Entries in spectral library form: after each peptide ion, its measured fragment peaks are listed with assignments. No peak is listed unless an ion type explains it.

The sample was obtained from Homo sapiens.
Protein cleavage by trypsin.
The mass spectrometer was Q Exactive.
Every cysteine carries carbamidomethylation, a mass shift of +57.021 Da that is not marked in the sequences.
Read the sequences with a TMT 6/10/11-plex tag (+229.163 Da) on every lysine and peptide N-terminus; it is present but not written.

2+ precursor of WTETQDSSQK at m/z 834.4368
[230.170,100.0] = whole tag
[376.276,21.6] = y1+
[678.397,21.1] = y4+
[416.249,17.6] = b1+
[388.255,11.6] = a1+
[1252.626,10.6] = y9+
[646.339,10.3] = b3+
[517.297,10.2] = b2+
[793.426,8.0] = y5+
[825.433,4.1] = precursor-H2O++
[591.366,3.8] = y3+
[1022.540,3.8] = y7+
[1151.575,3.8] = y8+
[504.333,2.7] = y2+
[618.350,2.6] = a3+
[747.383,2.4] = b4+
How sure: 0.99

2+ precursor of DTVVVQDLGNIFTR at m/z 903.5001
[230.170,100.0] = whole tag
[820.469,74.0] = y7+
[644.382,67.5] = b4+
[545.313,56.9] = b3+
[446.245,52.3] = b2+
[345.197,46.1] = b1+
[986.533,34.3] = b7+
[743.449,30.0] = b5+
[1162.620,26.2] = y10+
[1261.694,19.8] = y11+
[1063.555,18.3] = y9+
[418.250,18.1] = a2+
[517.320,16.8] = a3+
[285.155,16.4] = internal LGN
[1461.797,13.2] = y13+
[935.500,12.5] = y8+
[244.093,12.5] = internal QD
[201.123,12.1] = internal TV
[894.499,12.1] = precursor-H2O++
[871.509,10.2] = b6+
[406.208,9.5] = y3-NH3+
[249.122,7.6] = internal FT
[428.235,7.2] = b2-H2O+
[423.234,7.0] = y3+
[228.133,6.5] = internal VQ
[259.139,6.4] = y2-NH3+
How sure: 0.99

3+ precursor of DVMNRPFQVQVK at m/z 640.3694
[230.170,100.0] = whole tag
[345.197,62.2] = b1+
[828.427,55.7] = b5-NH3+
[444.266,53.2] = b2+
[376.276,44.6] = y1+
[575.307,38.4] = b3+
[373.187,30.6] = internal PFQ
[475.345,23.7] = y2+
[603.405,22.5] = y3+
[416.271,21.3] = a2+
[217.134,21.0] = internal PF-CO
[689.351,18.2] = b4+
[702.474,17.3] = y4+
[101.071,16.2] = imm Q
[245.129,15.6] = internal PF
[1416.766,15.5] = a10+
[925.479,11.1] = b6-NH3+
[1217.636,10.9] = b8+
[104.053,10.8] = imm M
[586.377,10.6] = y3-NH3+
[228.134,10.1] = internal QV
[120.081,9.3] = imm F
[1444.761,8.7] = b10+
[1574.908,8.3] = y11+
[813.506,7.7] = y5-NH3+
[661.353,7.1] = a4+
[1074.654,7.0] = y7+
[1189.634,6.7] = a8+
[845.459,6.6] = b5+
[276.134,6.6] = internal FQ
[1200.617,6.5] = b8-NH3+
[501.260,6.3] = internal VMNR
[112.087,6.2] = imm R-NH3
How sure: 0.99

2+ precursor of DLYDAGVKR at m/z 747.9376
[759.504,100.0] = y5+
[345.197,54.0] = b1+
[230.170,53.6] = whole tag
[1150.678,45.4] = y8+
[736.372,45.2] = b4+
[175.119,31.4] = y1+
[458.281,17.2] = b2+
[430.286,11.7] = a2+
[1037.595,11.2] = y7+
[742.483,10.9] = y5-NH3+
[864.424,10.1] = b6+
[621.345,9.7] = b3+
[738.931,8.3] = precursor-H2O++
[874.528,7.3] = y6+
[660.884,7.0] = b8++
[963.497,6.6] = b7+
[112.087,5.6] = imm R-NH3
[593.354,5.2] = a3+
[515.349,2.9] = y2-NH3+
[807.409,2.9] = b5+
[532.373,2.8] = y2+
[688.471,2.7] = y4+
[857.501,2.7] = y6-NH3+
[585.389,2.4] = internal AGVK
[1020.567,1.9] = y7-NH3+
How sure: 0.99